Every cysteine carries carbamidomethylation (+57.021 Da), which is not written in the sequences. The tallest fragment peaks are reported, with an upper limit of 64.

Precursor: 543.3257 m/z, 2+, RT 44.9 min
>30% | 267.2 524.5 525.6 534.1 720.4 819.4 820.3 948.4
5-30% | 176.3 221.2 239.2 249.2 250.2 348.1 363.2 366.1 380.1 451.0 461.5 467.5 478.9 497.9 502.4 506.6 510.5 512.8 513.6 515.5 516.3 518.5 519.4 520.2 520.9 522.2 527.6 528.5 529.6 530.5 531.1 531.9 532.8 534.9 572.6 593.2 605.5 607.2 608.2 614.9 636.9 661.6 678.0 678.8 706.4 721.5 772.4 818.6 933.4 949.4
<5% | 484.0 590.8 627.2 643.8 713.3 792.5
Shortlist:
1) HEVININLK(+6) 0.99
Modifications: a heavy SILAC label on K9
Molecular formula: C42[13C]6H82N14O14
Precursor mass error: +3.0 ppm
Share of listed intensity explained: 43%
Backbone bonds with an ion: 7 of 8
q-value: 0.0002
Precursor neutral mass: 1084.637 Da
Matched peaks:
b2	267.2
b3-18	348.1
y3-17	363.2
b3	366.1
y3	380.1
prec-18(2+)	534.1
b5	593.2
y5	607.2
y5 13C	608.2
b6	706.4
y6	720.4
y6 13C	721.5
y7	819.4
b8	933.4
y8	948.4
y8 13C	949.4

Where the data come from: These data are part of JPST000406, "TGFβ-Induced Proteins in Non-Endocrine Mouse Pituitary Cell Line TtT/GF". The sample derives from Mus musculus. The sample: strain: TtT/GF; material: cultured cells; silac mix: vehicle (light) and SB431542 TGFβ receptor I inhibitor (heavy); fraction: fraction 13. Digestion enzyme: trypsin. Instrument: LTQ Orbitrap. Fragment masses are of low resolution, good to about 0.5 m/z.